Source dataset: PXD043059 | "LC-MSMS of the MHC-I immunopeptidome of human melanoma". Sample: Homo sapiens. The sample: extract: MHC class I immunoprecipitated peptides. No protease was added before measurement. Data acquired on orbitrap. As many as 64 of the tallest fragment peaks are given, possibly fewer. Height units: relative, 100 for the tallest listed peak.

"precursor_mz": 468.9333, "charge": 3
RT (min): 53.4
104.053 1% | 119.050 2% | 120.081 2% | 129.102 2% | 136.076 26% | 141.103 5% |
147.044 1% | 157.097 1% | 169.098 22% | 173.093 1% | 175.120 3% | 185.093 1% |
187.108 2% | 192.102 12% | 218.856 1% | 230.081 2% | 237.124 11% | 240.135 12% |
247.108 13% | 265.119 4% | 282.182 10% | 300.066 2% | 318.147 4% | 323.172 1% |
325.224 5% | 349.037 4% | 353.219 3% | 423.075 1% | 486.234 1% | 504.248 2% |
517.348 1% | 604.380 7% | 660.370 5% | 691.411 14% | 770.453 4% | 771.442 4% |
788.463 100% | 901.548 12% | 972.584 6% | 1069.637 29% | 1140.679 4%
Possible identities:
  YTAPALPSSIRTK, probability 0.99
Modified residues: none
Monoisotopic mass: 1403.7773 Da
Mass error: +0.6 ppm
Bond coverage: 8 of 12
Source protein: Polymerase delta-interacting protein 3 (POLDIP3, Q9BY77)
Protein's organism: Homo sapiens
Peak labels: y1-H2O at 129.102 | imm(Y) at 136.076 | internal AP-CO at 141.103 | internal PS-CO at 157.097 | internal AP at 169.098 | internal TA at 173.093 | internal PS at 185.093 | a2 at 237.124 | internal APA at 240.135 | b2-H2O at 247.108 | b2 at 265.119 | internal PAL at 282.182 | b3-H2O at 318.147 | internal APAL at 353.219 | b5-H2O at 486.234 | b5 at 504.248 | y4 at 517.348 | y5 at 604.380 | y6 at 691.411 | y7-H2O at 770.453 | y7-NH3 at 771.442 | y7 at 788.463 | y8 at 901.548 | y9 at 972.584 | y10 at 1069.637 | y11 at 1140.679